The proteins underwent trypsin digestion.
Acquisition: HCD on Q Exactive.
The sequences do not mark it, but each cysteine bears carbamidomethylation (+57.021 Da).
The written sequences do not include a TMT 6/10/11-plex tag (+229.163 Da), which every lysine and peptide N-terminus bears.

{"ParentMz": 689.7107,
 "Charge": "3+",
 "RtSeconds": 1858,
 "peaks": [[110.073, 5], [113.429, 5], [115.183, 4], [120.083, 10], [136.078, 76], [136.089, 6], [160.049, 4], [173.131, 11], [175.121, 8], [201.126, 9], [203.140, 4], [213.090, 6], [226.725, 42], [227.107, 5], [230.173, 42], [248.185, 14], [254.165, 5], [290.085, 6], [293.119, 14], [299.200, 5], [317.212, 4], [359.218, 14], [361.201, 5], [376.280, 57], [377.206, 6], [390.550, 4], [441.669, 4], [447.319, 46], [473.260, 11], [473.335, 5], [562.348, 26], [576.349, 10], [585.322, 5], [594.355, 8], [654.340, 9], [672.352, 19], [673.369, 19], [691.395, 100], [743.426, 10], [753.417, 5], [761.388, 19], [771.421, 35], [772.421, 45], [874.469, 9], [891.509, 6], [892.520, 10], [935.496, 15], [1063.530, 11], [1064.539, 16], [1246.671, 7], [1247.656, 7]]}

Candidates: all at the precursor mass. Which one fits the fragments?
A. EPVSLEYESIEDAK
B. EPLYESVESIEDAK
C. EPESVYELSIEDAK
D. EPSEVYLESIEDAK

Selected: C, EPESVYELSIEDAK.

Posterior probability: 99%
Labelled peaks: 691.395 y4; 136.078 imm. Y; 376.280 y1; 447.319 y2; 230.173 intact tag; 771.421 b5; 562.348 y3; 672.352 b4; 359.218 b1; 293.119 internal-YE; 1063.530 b7; 173.131 internal-LS-CO; 743.426 a5; 654.340 b4-H2O; 201.126 internal-LS; 891.509 y6; 753.417 b5-H2O; 585.322 b3; 227.107 internal-PE